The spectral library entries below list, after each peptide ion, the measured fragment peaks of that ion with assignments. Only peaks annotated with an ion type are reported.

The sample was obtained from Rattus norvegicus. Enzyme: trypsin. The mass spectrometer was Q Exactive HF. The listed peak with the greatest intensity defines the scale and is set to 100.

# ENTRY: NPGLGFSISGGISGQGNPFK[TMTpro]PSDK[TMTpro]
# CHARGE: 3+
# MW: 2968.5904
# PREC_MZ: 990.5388
M/Z | Int. | Ion
:-: | :-: | :-:
2855.557 | 10 | y23
2588.401 | 7 | y20
2570.382 | 3 | y20-H2O
2384.308 | 9 | y18
2366.284 | 3 | y18-H2O
2297.275 | 7 | y17
2184.195 | 27 | y16
2166.174 | 6 | y16-H2O
2097.162 | 14 | y15
2079.140 | 5 | y15-H2O
2040.140 | 7 | y14
1983.117 | 4 | y13
1870.033 | 24 | y12
1852.015 | 4 | y12-H2O
1783.001 | 13 | y11
1725.978 | 3 | y10
1597.921 | 17 | y9
1540.901 | 7 | y8
1429.710 | 3 | b16
1426.857 | 63 | y7
1329.809 | 4 | y6
1182.735 | 18 | y5
976.546 | 5 | int. PFK[TMTpro]PSD
873.443 | 2 | b9
786.417 | 2 | b8
769.390 | 2 | b8-NH3
768.405 | 2 | b8-H2O
750.432 | 100 | y4
732.420 | 4 | y4-H2O
677.432 | 10 | int. PFK[TMTpro]
673.330 | 4 | b7
656.302 | 3 | b7-NH3
655.320 | 3 | b7-H2O
653.380 | 3 | y3
586.300 | 5 | b6
569.272 | 8 | b6-NH3
566.347 | 4 | y2
559.284 | 3 | int. PGLGFS
558.304 | 2 | a6
472.255 | 5 | int. PGLGF
451.320 | 18 | y1
439.230 | 5 | b5
422.204 | 11 | b5-NH3
382.209 | 5 | b4
365.182 | 5 | b4-NH3
354.214 | 4 | a4
325.187 | 4 | int. PGLG
315.167 | 2 | int. ISGG
305.215 | 9 | intact tag
292.130 | 2 | int. GFS
269.125 | 15 | b3
268.166 | 3 | int. PGL
252.098 | 7 | b3-NH3
251.114 | 3 | b3-H2O
212.103 | 25 | b2
195.076 | 5 | b2-NH3
184.108 | 3 | a2
155.082 | 4 | int. PG
120.081 | 4 | F immonium
Reliability: almost certain

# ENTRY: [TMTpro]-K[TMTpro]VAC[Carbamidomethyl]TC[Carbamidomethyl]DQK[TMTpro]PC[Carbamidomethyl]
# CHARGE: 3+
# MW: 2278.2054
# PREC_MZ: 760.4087
M/Z | Int. | Ion
:-: | :-: | :-:
2279.211 | 100 | precursor
2004.119 | 66 | b9
1976.124 | 22 | a9
1571.817 | 31 | b8
1543.821 | 8 | a8
1443.758 | 54 | b7
1443.629 | 6 | y9
1372.595 | 7 | y8
1328.731 | 7 | b6
1300.736 | 5 | a6
1212.566 | 5 | y7
1168.700 | 9 | b5
1140.705 | 4 | a5
1111.517 | 6 | y6
1067.653 | 14 | b4
1039.657 | 6 | a4
951.486 | 7 | y5
907.621 | 17 | b3
836.585 | 18 | b2
836.469 | 13 | y4
819.436 | 10 | y4-NH3
808.590 | 5 | a2
737.517 | 20 | b1
709.522 | 4 | a1
708.404 | 12 | y3
676.392 | 4 | int. DQK[TMTpro]
305.214 | 25 | intact tag
276.101 | 43 | y2
179.048 | 10 | y1
Reliability: almost certain